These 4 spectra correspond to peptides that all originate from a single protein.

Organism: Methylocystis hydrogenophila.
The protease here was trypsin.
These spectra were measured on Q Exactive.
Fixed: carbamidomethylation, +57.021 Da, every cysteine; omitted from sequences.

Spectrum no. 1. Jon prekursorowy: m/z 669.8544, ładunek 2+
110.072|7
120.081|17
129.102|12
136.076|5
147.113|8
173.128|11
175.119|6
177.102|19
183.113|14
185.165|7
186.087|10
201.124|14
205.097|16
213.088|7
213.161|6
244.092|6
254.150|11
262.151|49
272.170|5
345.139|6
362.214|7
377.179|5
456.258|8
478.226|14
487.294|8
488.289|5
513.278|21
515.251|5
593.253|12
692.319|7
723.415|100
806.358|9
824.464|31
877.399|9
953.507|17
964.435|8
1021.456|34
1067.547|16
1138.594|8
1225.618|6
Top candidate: LSANETPLGPSPR (confident)
Fragment matches: a2 at 173.128 | y1 at 175.119 | b2-H2O at 183.113 | int AN at 186.087 | b2 at 201.124 | int NE at 244.092 | b3-H2O at 254.150 | y2 at 272.170 | int NET at 345.139 | y7++ at 362.214 | y4 at 456.258 | y5 at 513.278 | b5 at 515.251 | y7 at 723.415 | y8 at 824.464 | y9 at 953.507 | b11 at 1067.547 | y11 at 1138.594 | y12 at 1225.618

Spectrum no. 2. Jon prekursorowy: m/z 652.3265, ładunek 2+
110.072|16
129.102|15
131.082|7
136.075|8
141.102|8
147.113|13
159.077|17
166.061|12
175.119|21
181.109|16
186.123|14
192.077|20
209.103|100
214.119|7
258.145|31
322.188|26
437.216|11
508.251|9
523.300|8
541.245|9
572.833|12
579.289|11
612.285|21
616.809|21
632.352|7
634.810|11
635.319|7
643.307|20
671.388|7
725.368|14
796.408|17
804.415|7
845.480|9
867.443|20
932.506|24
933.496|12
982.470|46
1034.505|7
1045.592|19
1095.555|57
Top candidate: AHLDAAIAHNDR (confident)
Fragment matches: imm H at 110.072 | y1 at 175.119 | a2 at 181.109 | b2 at 209.103 | b3 at 322.188 | b4 at 437.216 | b5 at 508.251 | y4 at 541.245 | b6 at 579.289 | y5 at 612.285 | y11++ at 616.809 | y6 at 725.368 | y7 at 796.408 | y8 at 867.443 | y9 at 982.470 | y10 at 1095.555

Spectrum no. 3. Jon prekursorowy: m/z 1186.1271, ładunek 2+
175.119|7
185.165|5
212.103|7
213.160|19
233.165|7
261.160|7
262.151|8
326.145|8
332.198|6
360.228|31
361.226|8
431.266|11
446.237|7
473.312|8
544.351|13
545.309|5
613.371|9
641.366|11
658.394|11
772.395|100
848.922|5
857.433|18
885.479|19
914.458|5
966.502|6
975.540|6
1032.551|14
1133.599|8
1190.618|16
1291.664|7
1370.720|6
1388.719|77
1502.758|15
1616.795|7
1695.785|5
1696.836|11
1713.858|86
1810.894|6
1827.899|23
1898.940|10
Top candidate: IVFLANPNNPTGTFLPANEVSR (confident)
Fragment matches: y1 at 175.119 | a2 at 185.165 | int NP at 212.103 | b2 at 213.160 | int FL-CO at 233.165 | int FL at 261.160 | y2 at 262.151 | int NPN at 326.145 | int FLA at 332.198 | b3 at 360.228 | int VFLA at 431.266 | int FLAN at 446.237 | b4 at 473.312 | b5 at 544.351 | b6-NH3 at 641.366 | b6 at 658.394 | y7 at 772.395 | y16-NH3++ at 848.922 | y16++ at 857.433 | y8 at 885.479 | y17++ at 914.458 | b9-NH3 at 966.502 | y9 at 1032.551 | y10 at 1133.599 | y11 at 1190.618 | y12 at 1291.664 | y13-H2O at 1370.720 | y13 at 1388.719 | y14 at 1502.758 | y15 at 1616.795 | y16-NH3 at 1696.836 | y16 at 1713.858 | y17 at 1827.899 | y18 at 1898.940

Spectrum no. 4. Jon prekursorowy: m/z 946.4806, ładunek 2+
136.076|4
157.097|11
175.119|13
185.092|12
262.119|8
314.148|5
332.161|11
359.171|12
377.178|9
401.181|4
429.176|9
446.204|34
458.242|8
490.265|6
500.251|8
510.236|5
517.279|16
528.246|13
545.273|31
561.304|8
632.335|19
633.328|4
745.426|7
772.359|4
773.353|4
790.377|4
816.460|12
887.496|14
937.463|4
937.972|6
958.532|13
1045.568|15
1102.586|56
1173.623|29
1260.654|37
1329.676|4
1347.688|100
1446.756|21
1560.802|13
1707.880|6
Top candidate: SPFNVSSAGSAAAIAALSDR (confident)
Fragment matches: a2 at 157.097 | y1 at 175.119 | b2 at 185.092 | int FN at 262.119 | b3-H2O at 314.148 | b3 at 332.161 | y3-H2O at 359.171 | y3 at 377.178 | b4-NH3 at 429.176 | b4 at 446.204 | int PFNV at 458.242 | y4 at 490.265 | a5 at 517.279 | b5-NH3 at 528.246 | b5 at 545.273 | y5 at 561.304 | y6 at 632.335 | y7 at 745.426 | b8-H2O at 772.359 | b8-NH3 at 773.353 | b8 at 790.377 | y8 at 816.460 | y9 at 887.496 | precursor-NH3++ at 937.972 | y10 at 958.532 | y11 at 1045.568 | y12 at 1102.586 | y13 at 1173.623 | y14 at 1260.654 | y15-H2O at 1329.676 | y15 at 1347.688 | y16 at 1446.756 | y17 at 1560.802 | y18 at 1707.880

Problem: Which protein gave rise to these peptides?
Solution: Histidinol-phosphate aminotransferase (hisC, A0ABX6EKD6, Methylocystis rosea).

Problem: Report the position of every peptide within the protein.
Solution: LSANETPLGPSPR (32-44), IVFLANPNNPTGTFLPANEVSR (152-173), SPFNVSSAGSAAAIAALSDR (247-266), AHLDAAIAHNDR (267-278).

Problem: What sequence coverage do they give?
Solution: They account for 67 of the protein's 376 residues (18%).